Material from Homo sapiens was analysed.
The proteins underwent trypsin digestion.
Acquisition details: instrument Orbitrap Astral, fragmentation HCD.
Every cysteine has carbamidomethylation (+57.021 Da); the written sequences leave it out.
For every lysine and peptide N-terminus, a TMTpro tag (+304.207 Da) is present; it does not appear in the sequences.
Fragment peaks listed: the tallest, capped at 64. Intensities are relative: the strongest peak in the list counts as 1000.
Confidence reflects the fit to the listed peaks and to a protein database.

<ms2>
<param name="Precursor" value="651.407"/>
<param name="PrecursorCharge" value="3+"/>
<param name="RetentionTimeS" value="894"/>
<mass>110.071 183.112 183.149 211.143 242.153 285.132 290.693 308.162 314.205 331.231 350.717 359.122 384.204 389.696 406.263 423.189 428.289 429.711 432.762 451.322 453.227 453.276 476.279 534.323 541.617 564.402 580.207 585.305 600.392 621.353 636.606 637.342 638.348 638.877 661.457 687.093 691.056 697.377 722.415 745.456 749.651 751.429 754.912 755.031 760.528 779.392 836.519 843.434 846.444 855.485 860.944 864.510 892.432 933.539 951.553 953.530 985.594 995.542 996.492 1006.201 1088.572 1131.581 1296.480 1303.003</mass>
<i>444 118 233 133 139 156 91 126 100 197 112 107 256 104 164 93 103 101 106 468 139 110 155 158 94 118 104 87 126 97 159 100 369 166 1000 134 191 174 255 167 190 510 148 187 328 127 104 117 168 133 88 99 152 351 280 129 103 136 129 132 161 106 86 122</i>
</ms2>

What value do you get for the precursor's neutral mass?
Subtract 1.00728 from the m/z and multiply the result by 3: 1951.199 Da.

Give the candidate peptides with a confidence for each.
DFALLSLQVPLK - 0.99

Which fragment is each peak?
| m/z | ion |
|---|---|
| 451.322 | y_1 |
| 564.402 | y_2 |
| 661.457 | y_3 |
| 331.231 | y_3^2 |
| 760.528 | y_4 |
| 638.348 | b_3 |
| 751.429 | b_4 |
| 864.510 | b_5 |
| 951.553 | b_6 |
| 933.539 | b_6-H2O |
| 836.519 | a_5 |
| 314.205 | int(LLS) |

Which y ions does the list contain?
y1, y2, y3 and y4.

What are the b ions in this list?
b3, b4, b5 and b6.

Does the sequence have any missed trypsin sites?
None present.